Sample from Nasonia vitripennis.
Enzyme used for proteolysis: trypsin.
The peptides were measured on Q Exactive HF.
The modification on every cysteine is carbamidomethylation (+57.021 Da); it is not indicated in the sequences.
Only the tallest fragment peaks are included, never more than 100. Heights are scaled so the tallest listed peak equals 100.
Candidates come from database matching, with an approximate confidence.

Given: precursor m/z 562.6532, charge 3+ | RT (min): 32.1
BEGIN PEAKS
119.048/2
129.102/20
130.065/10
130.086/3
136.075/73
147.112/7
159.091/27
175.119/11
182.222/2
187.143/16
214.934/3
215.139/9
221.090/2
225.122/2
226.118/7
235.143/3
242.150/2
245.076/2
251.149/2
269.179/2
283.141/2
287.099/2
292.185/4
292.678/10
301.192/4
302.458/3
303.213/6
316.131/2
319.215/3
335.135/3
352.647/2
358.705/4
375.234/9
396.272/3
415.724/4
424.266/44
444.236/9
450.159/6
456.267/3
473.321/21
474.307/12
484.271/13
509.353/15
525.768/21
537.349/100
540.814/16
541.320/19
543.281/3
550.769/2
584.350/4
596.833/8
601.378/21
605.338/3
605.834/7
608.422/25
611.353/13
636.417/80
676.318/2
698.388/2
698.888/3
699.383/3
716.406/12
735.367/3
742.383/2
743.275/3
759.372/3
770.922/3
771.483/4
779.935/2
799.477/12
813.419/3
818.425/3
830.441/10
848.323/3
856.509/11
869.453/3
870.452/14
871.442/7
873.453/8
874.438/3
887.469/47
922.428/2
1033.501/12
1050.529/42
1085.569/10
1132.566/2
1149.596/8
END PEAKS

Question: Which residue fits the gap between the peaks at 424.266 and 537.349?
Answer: Observed 113.083, residue mass 113.084, matched to leucine or isoleucine (L/I).

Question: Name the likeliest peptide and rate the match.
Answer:
#1 RGPLIVYGNDQGIRK	0.99

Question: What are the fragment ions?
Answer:
b(5): 537.349
b(6): 636.417
imm(Y): 136.075
y(8): 887.469
b(4): 424.266
y(9): 1050.529
a(6): 608.422
y(9)++: 525.768
y(4): 473.321
y(5): 601.378
y(1)-H2O: 129.102
a(5): 509.353
y(9)-NH3: 1033.501
b(7): 799.477
y(6): 716.406
b(10): 1085.569
y(5)-NH3++: 292.678
y(7): 830.441
y(8)++: 444.236
y(10): 1149.596
y(1): 147.112
internal YGND: 450.159
y(2): 303.213
y(6)++: 358.705
y(5)++: 301.192
a(7): 771.483
y(7)++: 415.724
y(5)-NH3: 584.350
a(4): 396.272
y(1)-NH3: 130.086
y(7)-NH3: 813.419
internal YGN: 335.135
y(8)-H2O: 869.453
internal GND: 287.099
y(10)-NH3: 1132.566
internal YG: 221.090
y(6)-H2O: 698.388
b(5)++: 269.179

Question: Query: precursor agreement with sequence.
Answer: By calculation the m/z is 562.6530, which means an error of +0.3 ppm.

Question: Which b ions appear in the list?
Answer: b4, b5, b6, b7 and b10.